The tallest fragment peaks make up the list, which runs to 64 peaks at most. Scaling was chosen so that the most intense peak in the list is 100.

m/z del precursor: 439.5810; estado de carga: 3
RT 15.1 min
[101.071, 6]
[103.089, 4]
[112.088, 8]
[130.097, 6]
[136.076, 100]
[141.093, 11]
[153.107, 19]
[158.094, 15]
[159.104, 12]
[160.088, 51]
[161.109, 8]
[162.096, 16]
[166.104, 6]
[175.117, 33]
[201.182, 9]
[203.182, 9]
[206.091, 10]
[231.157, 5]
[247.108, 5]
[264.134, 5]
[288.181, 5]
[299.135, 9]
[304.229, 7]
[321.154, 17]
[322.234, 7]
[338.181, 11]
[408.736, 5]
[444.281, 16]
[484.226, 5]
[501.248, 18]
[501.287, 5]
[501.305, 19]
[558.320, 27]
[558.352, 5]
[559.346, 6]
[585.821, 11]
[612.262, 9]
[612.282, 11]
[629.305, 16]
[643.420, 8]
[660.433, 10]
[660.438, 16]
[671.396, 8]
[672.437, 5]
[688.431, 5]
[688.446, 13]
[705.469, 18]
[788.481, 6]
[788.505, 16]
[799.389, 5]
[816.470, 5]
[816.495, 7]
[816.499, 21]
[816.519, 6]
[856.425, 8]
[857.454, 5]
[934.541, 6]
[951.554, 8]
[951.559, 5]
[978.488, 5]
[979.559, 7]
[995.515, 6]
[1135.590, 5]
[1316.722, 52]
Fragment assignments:
175.117,y1 +R
338.181,y2 +Y
501.248,y3 +Y
629.305,y4 +Q
856.425,y7 +GGL
231.157,b1(2+) +(+304.21)-R
288.181,b3(2+) +GG
688.446,b4 +L
816.499,b5 +Q
979.559,b6 +Y
158.094,y1-NH3
321.154,y2-NH3
484.226,y3-NH3
612.282,y4-NH3
501.305,b2-NH3
558.320,b3-NH3
788.505,a5
951.559,a6
101.071,immonium Q
112.088,immonium R-NH3
136.076,immonium Y
Call: (+304.21)-RGGLQYYR
Probability correct: 99%
Explained intensity: 45%; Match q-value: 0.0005; Protein: Prostaglandin E synthase (Ptges, Q9JM51); Protein positions: 54-61; Precursor neutral mass: 1315.721 Da

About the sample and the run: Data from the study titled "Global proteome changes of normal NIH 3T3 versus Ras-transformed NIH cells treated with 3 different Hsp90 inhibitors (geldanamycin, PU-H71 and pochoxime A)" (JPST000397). The sample is from Mus musculus. Recorded for this sample: material: cultured fibroblast cells; time: 24 h treatment; medium: DMEM with 10% fetal bovine serum; mixed in run: normal NIH-3T3 and Ras-transformed NIH-3T3 cells treated with vehicle (DMSO), geldanamycin, PU-H71 or pochoxime A. Proteolysis was carried out with trypsin. For these measurements the instrument was TripleTOF 5600.